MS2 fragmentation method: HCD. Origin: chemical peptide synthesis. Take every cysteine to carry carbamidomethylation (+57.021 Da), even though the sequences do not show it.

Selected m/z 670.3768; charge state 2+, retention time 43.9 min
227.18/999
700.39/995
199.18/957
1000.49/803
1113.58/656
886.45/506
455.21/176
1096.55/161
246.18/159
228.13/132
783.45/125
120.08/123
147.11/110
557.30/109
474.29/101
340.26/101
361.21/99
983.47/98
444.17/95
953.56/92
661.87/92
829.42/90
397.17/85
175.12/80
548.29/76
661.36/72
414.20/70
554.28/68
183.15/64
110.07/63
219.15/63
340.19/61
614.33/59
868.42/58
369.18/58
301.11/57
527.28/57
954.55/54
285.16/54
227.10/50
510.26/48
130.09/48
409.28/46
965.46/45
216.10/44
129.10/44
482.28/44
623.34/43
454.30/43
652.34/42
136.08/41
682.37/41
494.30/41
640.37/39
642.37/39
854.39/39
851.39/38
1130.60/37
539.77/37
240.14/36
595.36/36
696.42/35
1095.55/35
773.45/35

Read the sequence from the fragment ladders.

Taking the precursor at m/z 670.3768 with its charge of 2+, we get a neutral mass of 1338.739 Da.

y ions read from the C-terminal end; the starting point is water plus a proton (19.018):
y1 147.11: +128.09 = K
y2 246.18: +99.07 = V
y3 361.21: +115.03 = D
y4 474.29: +113.08 = L/I
y6 700.39: +226.10 = possibly E + P (order not shown)
y7 829.42: +129.03 = E
y8 886.45: +57.03 = G
y9 1000.49: +114.04 = N
y10 1113.58: +113.09 = L/I
Delta mass, final y ion to intact peptide (MH+): 226.17 = possibly L/I + L/I

Reading from the N-terminal end, the b series starts at a proton (1.007):
b2 227.18: +226.17 = possibly L/I + L/I
b3 340.26: +113.08 = L/I
b4 454.30: +114.04 = N
b? 640.37: +186.07 = possibly W, or A + D, or E + G (order not shown)

The steps fix [226.17]LNGE[226.10]LDVK, where a mass stands for residues that they leave open. L is written for L/I.

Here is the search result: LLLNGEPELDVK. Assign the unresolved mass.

226.17: LL, 226.168 by calculation
226.10: PE, 226.095 by calculation
Total: 1338.739 Da calculated, 1338.739 Da from the precursor.

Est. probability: 99%
Marked peaks: {"y1-H2O": 129.10, "y1-NH3": 130.09, "y1": 147.11, "a2": 199.18, "int EP": 227.10, "b2": 227.18, "int LN": 228.13, "y2": 246.18, "int LNG": 285.16, "int NGE": 301.11, "int PEL": 340.19, "b3": 340.26, "y3": 361.21, "int LNGE": 414.20, "b4": 454.30, "int PELD": 455.21, "y4": 474.29, "b5-NH3": 494.30, "y10-H2O++": 548.29, "int PELDV": 554.28, "y10++": 557.30, "b6-NH3": 623.34, "b6": 640.37, "prec-H2O++": 661.36, "prec-NH3++": 661.87, "y6-H2O": 682.37, "y6": 700.39, "y7": 829.42, "y8": 886.45, "y9-NH3": 983.47, "y9": 1000.49, "y10-H2O": 1095.55, "y10-NH3": 1096.55, "y10": 1113.58}